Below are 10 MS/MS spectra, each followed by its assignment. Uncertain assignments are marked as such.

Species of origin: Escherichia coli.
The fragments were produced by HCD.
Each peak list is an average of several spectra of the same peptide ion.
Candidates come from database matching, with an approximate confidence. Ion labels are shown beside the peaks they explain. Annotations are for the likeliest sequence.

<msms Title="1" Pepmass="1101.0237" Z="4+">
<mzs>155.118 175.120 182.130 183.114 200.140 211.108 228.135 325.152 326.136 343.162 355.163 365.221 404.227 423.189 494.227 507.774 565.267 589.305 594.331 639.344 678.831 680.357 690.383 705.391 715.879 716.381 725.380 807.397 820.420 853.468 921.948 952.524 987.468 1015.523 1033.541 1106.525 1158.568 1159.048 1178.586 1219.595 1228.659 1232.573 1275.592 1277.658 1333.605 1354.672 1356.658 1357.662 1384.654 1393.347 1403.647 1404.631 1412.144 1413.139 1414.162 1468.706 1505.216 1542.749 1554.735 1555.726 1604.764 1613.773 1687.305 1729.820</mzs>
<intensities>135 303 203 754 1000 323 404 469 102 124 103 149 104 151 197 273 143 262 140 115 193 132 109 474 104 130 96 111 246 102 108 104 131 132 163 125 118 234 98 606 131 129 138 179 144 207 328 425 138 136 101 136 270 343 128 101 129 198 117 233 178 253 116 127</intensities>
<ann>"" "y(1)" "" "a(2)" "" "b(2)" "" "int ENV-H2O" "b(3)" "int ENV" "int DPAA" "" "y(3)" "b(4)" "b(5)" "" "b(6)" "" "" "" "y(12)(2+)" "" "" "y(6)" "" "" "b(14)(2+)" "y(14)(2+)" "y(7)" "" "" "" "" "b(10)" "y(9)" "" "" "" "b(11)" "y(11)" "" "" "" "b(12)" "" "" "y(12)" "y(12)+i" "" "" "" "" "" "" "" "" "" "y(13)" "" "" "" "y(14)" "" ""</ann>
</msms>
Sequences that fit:
* Q(-17.03)VDPAALTVHYVTALGTDSFSQQM(+15.99)LDAWHGENVDTSLTQR (prob. 90%)
Formula: C191H290N52O66S
Order not shown by the fragments: Q1-V2, L7-H10, T13-A14, L15-D26, G30-E31, N32-V33, T35-L37, T38-Q39

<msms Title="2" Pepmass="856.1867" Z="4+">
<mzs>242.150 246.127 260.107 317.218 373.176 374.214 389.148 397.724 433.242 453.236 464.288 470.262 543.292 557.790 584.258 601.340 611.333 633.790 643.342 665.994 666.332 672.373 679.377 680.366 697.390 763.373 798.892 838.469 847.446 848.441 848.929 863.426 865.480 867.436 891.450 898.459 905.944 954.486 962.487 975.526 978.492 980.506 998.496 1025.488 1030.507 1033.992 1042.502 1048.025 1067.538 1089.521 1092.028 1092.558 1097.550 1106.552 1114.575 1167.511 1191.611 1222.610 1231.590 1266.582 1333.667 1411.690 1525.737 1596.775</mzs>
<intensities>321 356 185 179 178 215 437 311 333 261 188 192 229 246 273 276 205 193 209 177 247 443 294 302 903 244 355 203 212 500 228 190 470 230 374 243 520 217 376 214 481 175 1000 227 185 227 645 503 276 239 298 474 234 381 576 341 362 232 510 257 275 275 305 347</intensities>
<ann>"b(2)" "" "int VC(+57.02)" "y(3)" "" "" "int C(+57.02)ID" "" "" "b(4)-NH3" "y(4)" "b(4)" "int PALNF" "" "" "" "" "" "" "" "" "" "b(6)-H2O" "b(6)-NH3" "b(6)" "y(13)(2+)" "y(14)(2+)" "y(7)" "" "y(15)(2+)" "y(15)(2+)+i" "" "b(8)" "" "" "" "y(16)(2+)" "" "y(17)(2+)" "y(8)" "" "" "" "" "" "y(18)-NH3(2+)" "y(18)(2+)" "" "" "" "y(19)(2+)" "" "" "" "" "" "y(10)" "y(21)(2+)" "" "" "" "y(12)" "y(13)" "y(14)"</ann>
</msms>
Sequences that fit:
* QILDLNPALNFVC(+57.02)IDVANGYSEHFVQFVAK (prob. 99%)
Formula: C157H237N39O45S
Order not shown by the fragments: Q1-I2, L3-D4, L5-N6, P7-A8, N10-F11, G19-Y20, S21-E22, F24-Q26, V28-K30

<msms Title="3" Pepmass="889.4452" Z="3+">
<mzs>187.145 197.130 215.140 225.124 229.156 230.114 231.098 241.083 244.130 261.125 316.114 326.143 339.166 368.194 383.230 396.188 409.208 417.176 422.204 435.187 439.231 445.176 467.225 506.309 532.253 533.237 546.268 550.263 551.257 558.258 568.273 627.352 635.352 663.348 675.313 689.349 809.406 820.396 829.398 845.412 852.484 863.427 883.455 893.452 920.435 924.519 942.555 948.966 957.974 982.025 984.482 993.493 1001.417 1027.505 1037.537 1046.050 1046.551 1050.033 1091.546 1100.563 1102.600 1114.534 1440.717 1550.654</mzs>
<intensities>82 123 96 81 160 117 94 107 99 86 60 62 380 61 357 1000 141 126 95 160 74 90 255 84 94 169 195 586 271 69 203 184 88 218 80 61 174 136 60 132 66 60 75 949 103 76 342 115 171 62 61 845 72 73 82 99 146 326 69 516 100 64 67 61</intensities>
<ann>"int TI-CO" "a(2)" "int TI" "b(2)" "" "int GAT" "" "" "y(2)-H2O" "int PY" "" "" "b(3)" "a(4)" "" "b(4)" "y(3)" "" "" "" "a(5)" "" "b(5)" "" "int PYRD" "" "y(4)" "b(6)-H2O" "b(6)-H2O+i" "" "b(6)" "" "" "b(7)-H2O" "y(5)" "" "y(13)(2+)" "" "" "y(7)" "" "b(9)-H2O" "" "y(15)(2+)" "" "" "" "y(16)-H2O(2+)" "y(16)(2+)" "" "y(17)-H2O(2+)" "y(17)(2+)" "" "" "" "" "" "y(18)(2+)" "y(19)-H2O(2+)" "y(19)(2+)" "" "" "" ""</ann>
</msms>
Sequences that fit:
* Q(-17.03)LNGATIAEPAPYRDIQGLEHFDK (prob. 99%)
Formula: C119H180N32O38
Order not shown by the fragments: Q1-L2, P10-A11, P12-Q17, G18-L19, F22-K24

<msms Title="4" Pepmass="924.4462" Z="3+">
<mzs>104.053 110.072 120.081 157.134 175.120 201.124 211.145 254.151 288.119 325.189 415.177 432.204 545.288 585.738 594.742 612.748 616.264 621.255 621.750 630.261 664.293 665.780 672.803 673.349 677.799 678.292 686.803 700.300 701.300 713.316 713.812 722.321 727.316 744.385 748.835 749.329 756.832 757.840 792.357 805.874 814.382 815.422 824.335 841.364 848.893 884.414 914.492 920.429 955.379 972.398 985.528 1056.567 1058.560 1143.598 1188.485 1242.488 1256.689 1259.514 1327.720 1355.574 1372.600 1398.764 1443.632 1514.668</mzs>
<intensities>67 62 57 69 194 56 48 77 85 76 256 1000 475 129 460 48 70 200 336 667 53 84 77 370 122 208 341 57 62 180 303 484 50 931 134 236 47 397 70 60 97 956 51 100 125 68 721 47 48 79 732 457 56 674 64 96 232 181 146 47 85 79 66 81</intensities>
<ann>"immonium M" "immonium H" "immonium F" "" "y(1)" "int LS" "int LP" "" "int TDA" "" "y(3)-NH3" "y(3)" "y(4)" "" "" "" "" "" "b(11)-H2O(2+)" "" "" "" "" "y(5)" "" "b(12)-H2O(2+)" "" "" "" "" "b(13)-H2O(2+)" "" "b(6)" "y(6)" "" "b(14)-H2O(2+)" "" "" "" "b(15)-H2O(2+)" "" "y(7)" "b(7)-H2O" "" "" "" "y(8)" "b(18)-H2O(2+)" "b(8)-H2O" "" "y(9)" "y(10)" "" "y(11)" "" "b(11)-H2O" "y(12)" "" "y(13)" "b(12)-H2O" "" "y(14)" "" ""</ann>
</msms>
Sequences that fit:
* QFHEANN(+0.98)MTDALAALSAAVAAQLPC(+57.02)R (prob. 70%)
* QFHEAN(+0.98)NMTDALAALSAAVAAQLPC(+57.02)R (prob. 30%)

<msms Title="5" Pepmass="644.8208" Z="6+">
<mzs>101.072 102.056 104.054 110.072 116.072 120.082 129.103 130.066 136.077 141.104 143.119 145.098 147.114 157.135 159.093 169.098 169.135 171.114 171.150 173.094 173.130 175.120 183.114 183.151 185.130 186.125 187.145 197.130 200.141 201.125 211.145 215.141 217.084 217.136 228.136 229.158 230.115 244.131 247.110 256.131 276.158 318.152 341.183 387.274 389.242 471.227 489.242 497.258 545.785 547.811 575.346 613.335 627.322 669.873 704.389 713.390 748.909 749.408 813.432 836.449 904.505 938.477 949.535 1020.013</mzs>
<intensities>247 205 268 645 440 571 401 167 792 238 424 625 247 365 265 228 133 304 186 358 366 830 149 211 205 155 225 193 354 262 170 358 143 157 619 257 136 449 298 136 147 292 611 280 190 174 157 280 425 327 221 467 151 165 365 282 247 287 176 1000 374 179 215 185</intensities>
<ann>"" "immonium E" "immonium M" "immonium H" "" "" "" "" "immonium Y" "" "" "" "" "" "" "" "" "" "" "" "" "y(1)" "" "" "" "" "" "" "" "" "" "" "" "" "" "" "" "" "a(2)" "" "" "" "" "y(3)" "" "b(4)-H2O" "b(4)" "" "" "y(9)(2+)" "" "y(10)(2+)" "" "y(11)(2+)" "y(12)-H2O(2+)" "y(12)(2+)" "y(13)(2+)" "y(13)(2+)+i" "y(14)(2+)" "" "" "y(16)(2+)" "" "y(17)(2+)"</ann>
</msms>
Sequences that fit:
* Q(-17.03)YITALN(+0.98)IIHYMHDKYSYEASLMALHDRDVIR (prob. 90%)
Formula: C174H263N45O51S2
Order not shown by the fragments: Q1-T4, A5-K15, S17-Y18, A24-D29, V30-I31

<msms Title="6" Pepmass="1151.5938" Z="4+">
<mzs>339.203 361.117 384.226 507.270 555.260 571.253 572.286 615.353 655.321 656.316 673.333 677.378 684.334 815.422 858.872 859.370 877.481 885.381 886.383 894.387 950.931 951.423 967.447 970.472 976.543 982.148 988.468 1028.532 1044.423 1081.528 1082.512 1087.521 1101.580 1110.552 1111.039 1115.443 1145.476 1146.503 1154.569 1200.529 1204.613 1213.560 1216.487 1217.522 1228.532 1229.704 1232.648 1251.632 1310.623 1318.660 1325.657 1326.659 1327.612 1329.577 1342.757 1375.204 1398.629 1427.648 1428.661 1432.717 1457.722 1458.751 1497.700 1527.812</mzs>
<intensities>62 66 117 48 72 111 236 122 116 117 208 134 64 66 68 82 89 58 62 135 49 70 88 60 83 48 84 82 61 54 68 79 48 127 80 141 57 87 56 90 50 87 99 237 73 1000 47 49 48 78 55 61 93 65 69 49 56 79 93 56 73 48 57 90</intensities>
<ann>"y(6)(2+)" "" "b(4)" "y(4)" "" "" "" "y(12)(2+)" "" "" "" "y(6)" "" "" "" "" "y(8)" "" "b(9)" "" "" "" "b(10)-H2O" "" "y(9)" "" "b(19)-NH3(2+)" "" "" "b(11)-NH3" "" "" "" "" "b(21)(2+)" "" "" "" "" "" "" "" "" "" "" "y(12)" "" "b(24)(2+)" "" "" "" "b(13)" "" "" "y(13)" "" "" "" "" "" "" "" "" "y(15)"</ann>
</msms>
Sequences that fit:
* QGVVTDN(+0.98)GNVILDVHGMEILDPIAM(+15.99)ENAINAIPGVVTVGLFANR (prob. 65%)
* QGVVTDNGN(+0.98)VILDVHGMEILDPIAM(+15.99)ENAINAIPGVVTVGLFANR (prob. 20%)

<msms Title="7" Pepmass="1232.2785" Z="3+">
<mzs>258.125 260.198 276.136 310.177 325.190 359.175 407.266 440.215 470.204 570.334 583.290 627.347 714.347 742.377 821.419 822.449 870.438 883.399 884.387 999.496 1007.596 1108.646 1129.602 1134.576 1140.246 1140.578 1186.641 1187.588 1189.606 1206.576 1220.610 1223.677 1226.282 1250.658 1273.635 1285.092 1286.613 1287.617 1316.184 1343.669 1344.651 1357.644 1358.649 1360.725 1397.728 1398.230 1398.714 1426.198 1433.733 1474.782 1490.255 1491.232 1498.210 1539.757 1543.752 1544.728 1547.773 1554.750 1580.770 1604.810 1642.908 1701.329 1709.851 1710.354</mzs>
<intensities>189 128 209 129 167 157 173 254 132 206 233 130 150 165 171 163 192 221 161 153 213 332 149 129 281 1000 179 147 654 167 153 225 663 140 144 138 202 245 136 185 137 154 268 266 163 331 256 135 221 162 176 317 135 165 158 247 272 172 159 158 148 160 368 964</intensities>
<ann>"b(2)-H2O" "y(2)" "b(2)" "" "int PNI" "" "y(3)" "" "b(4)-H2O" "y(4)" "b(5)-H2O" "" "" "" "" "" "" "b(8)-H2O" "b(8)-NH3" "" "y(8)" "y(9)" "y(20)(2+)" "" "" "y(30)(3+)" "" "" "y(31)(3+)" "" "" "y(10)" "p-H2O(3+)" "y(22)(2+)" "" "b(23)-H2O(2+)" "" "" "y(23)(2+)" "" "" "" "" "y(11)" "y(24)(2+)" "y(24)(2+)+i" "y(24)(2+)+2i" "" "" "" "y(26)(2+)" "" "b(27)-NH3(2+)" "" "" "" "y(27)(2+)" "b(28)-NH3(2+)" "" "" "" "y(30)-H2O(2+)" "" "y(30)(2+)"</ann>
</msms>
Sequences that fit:
* QFPN(+0.98)IDNAYMELGTNRADAVLHDTPNILYFIK (prob. 85%)
* QFPNIDN(+0.98)AYMELGTNRADAVLHDTPNILYFIK (prob. 5%)
Formula: C167H252N42O51S
Order not shown by the fragments: P3-I5, N7-A8, E11-L12, G13-L21, P25-L28, I31-K32

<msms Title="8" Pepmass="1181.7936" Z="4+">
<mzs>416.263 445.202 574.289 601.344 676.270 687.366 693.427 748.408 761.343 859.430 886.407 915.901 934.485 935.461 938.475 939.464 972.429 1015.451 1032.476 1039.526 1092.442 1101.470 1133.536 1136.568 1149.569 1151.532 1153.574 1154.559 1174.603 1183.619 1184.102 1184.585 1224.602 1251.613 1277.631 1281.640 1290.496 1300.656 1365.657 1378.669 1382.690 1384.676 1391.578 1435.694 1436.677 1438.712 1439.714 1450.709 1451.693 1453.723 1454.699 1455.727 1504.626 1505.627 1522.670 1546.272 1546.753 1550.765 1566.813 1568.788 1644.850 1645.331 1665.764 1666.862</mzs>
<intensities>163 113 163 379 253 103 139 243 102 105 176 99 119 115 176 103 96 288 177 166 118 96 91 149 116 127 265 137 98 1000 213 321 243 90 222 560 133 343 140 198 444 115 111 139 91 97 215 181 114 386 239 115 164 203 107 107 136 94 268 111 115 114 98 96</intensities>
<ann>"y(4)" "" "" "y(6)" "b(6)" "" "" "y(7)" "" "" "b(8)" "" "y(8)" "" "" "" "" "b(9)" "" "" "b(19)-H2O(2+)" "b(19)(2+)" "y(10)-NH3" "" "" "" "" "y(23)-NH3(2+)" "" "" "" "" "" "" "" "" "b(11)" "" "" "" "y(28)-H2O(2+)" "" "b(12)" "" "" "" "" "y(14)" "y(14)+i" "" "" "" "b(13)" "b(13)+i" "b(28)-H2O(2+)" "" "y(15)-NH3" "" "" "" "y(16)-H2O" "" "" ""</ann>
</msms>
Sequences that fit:
* Q(-17.03)PEHSNPLEC(+57.02)DTLC(+57.02)FMGTTVVSGTAQAM(+15.99)VIATGAN(+0.98)TWFGQLAGR (prob. 55%)
* Q(-17.03)PEHSNPLEC(+57.02)DTLC(+57.02)FM(+15.99)GTTVVSGTAQAMVIATGAN(+0.98)TWFGQLAGR (prob. 35%)

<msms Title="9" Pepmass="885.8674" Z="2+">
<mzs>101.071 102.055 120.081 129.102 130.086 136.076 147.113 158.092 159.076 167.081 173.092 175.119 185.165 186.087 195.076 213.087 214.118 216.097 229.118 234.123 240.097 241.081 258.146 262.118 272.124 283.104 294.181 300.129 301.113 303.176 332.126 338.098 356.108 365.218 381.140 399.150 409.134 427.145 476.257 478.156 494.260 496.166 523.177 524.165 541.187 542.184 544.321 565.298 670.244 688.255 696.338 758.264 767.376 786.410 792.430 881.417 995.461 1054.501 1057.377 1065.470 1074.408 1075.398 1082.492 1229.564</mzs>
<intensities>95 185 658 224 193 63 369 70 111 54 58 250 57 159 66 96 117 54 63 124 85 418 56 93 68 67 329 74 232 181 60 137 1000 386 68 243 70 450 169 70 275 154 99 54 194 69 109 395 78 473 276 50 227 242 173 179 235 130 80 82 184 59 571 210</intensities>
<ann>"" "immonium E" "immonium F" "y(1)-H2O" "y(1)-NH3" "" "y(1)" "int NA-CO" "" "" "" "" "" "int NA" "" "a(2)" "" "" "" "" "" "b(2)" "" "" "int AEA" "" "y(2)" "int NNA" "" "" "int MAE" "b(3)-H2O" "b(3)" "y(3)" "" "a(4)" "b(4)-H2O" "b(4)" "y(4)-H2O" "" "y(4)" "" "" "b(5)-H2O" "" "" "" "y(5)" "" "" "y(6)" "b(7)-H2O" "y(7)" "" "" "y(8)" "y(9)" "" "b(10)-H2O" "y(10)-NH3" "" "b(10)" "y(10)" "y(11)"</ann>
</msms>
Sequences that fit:
* Q(-17.03)EDAN(+0.98)FSNNAMAEAFK (prob. 98%)
Formula: C75H107N19O29S
Order not shown by the fragments: Q1-E2

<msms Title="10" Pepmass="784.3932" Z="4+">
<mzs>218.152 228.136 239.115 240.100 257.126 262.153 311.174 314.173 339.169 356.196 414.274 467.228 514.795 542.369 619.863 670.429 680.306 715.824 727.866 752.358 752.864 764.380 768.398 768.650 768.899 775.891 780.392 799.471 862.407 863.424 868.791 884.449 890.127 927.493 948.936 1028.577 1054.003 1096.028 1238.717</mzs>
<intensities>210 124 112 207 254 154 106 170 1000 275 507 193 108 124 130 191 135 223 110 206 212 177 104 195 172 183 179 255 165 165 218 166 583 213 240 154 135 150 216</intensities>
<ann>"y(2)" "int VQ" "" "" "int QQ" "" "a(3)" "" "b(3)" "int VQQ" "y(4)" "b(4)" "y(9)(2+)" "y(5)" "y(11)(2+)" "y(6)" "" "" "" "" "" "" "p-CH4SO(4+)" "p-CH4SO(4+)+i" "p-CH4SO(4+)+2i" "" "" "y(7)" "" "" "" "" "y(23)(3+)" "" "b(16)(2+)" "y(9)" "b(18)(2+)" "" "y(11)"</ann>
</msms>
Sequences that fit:
* Q(-17.03)VQQPVM(+15.99)DRYQQHGMAPLTQEQKPVAK (prob. 50%)
* Q(-17.03)VQQPVMDRYQQHGM(+15.99)APLTQEQKPVAK (prob. 40%)